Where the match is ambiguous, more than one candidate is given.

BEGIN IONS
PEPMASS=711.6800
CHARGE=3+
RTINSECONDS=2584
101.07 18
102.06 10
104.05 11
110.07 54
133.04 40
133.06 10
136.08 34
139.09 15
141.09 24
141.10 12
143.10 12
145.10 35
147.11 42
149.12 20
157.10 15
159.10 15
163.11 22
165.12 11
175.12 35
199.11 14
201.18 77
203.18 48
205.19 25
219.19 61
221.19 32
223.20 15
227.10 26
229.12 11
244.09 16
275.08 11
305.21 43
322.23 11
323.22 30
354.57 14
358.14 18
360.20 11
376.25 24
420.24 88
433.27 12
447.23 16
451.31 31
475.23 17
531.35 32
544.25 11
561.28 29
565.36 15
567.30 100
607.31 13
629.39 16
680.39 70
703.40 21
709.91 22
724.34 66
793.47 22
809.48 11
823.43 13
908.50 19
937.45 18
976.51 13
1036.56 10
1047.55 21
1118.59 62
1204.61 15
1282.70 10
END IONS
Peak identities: 175.12 y1 +R | 360.20 y3 +GQ | 447.23 y4 +S | 561.28 y5 +N | 724.34 y6 +Y | 937.45 y8 +NV | 420.24 b1 +[iTRAQ8plex]-N[Deamidated] | 567.30 b2 +F | 680.39 b3 +I | 793.47 b4 +L | 908.50 b5 +D | 1036.56 b6 +Q | 544.25 y5-17 | 101.07 imm Q | 133.04 imm C(cam) | 136.08 imm Y
Interpretation: [iTRAQ8plex]-N[Deamidated]FILDQC[Carbamidomethyl]NVYNSGQR, 99%
Molecular formula: C84[13C]7H141N26[15N]O30S
Theoretical neutral mass: 2132.0264 Da
Precursor mass error: -3.8 ppm
Share of listed intensity explained: 35%
Backbone bonds with an ion: 12 of 14
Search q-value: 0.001
Observed mass: 2132.018 Da
Order not fixed by the main ion series: N8-V9, G13-Q14

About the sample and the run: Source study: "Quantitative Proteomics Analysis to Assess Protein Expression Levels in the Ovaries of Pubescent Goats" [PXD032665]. The sample derives from Capra hircus. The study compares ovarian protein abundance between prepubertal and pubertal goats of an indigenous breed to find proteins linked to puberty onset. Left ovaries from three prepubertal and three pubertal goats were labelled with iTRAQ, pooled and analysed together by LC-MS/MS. Recorded for this sample: strain: Anhui white goat; material: ovary; itraq mix: prepubertal and pubertal ovaries. The proteins had been digested by trypsin. Spectra were acquired on Q Exactive HF.